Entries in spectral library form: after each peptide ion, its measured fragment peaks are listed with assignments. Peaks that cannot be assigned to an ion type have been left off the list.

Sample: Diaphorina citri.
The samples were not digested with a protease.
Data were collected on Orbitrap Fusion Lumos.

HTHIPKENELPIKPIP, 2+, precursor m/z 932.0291
110.071	386	immonium H
116.070	174	y1
211.143	999	y2-H2O
239.113	500	b2
326.206	166	y3
339.238	589	int(IPK)
352.197	86	int(THI)
358.162	131	b3-H2O
376.172	262	b3
454.300	147	y4
461.261	229	a4
471.246	171	b4-H2O
489.255	572	b4
549.376	207	int(PIKPI)
598.277	80	int(PKENE)
600.314	89	b10 2+
640.328	108	b11-NH3 2+
648.835	163	b11 2+
664.437	82	y6
705.378	89	b12 2+
711.366	560	int(PKENEL)
809.435	102	b14-NH3 2+
1199.617	292	b10
1259.739	160	y11-H2O
1374.797	214	y12
1409.738	87	b12
Probability correct: 99%

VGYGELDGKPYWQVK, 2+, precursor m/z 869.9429
101.071	112	immonium Q
102.055	115	immonium E
129.102	879	a2
130.086	121	y1-NH3
136.075	999	immonium Y
147.112	197	y1
157.096	83	b2
159.076	70	int(GE-CO)
159.092	182	immonium W
186.123	104	int(GK)
187.071	183	int(GE)
193.097	125	int(GY-CO)
221.091	199	int(GY)
246.180	214	y2
261.123	143	int(PY)
278.113	118	int(GYG)
301.152	65	int(DGK)
315.142	94	int(WQ)
350.134	176	int(YGE)
356.229	117	y3-H2O
357.213	128	y3-NH3
374.239	110	y3
377.184	75	b4
407.154	118	int(GYGE)
447.203	113	int(PYW)
478.225	86	a5
506.217	76	b5
560.321	170	y4
575.261	255	int(PYWQ)
710.367	60	y12 2+
710.871	67	y12 2+ isotope
747.345	75	b13 2+
820.432	718	y6
861.440	62	precursor-NH3 2+
1005.549	209	y8
1120.575	200	y9
1233.662	126	y10
1419.742	63	y12
Probability correct: 99%